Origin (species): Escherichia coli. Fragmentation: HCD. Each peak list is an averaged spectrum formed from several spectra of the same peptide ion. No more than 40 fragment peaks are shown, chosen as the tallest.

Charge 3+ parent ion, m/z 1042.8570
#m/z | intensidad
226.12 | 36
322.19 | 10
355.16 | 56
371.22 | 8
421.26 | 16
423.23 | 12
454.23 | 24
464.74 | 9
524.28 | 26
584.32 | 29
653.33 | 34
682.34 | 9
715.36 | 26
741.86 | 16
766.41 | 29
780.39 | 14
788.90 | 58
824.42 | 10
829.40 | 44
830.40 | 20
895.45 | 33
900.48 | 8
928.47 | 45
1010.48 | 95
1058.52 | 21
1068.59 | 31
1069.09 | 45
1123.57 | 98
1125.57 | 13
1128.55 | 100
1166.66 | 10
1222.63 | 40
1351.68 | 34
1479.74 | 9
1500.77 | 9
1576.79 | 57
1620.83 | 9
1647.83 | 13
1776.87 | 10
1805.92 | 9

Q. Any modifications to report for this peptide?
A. Reportable modification: yes; carboxylation on K3.

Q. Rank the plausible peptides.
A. LHK[Carboxy]AHYVLMNVEAPQEVIDELETTFR (prob. 0.99)

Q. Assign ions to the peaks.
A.
* 322.19 = y2
* 524.28 = y4
* 653.33 = y5
* 766.41 = y6
* 895.45 = y7
* 1010.48 = y8
* 1123.57 = y9
* 1222.63 = y10
* 1351.68 = y11
* 1576.79 = y13
* 788.90 = y13^2
* 1776.87 = y15
* 423.23 = b3
* 1479.74 = b12
* 1647.83 = b14
* 824.42 = b14^2
* 780.39 = y13-17^2
* 226.12 = int(PQ)
* 355.16 = int(PQE)
* 454.23 = int(PQEV)
* 682.34 = int(PQEVID)

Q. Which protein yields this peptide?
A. Small ribosomal subunit protein bS6 (rpsF, P02358), residues 54 to 79.